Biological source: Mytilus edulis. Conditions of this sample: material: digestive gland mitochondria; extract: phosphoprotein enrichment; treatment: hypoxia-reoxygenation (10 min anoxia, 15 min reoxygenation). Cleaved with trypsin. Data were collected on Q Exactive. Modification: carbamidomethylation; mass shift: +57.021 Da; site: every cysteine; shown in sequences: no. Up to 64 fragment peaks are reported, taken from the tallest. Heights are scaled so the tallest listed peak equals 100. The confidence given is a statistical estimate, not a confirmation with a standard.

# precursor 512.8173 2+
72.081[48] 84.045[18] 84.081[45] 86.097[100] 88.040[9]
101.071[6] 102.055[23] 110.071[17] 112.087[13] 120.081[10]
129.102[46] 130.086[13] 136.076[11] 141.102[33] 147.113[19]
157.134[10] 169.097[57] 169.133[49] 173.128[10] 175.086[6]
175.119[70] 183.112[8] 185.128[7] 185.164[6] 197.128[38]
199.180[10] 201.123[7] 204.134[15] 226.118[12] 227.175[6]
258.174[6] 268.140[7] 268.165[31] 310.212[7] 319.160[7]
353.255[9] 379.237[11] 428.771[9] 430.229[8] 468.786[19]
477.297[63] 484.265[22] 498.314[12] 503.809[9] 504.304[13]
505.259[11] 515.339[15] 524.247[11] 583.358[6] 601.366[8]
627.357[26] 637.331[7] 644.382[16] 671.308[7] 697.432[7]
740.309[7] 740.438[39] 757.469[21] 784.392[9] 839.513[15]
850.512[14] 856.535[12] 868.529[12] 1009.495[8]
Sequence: APVIEALRR
ID confidence: 0.99
PTMs: none | Theoretical neutral mass: 1023.6189 Da | Mass error: +1.1 ppm | Cleavages seen: 6 of 8 | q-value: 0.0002 | Organism: Mytilus edulis
Fragment matches: {"72.081": "V immonium", "84.045": "E-18 immonium", "86.097": "L/I immonium", "102.055": "E immonium", "112.087": "R-17 immonium", "141.102": "a2", "157.134": "internal AL-28", "169.097": "b2", "169.133": "internal PV-28", "175.119": "y1", "185.128": "internal AL", "197.128": "internal PV", "258.174": "y4^2", "268.165": "b3", "310.212": "internal PVI", "379.237": "y6^2", "428.771": "y7^2", "468.786": "y8-17^2", "477.297": "y8^2", "498.314": "y4-17", "503.809": "precursor-18^2", "504.304": "precursor-17^2", "515.339": "y4", "627.357": "y5-17", "644.382": "y5", "740.438": "y6-17", "757.469": "y6", "839.513": "y7-17", "850.512": "b8", "856.535": "y7"}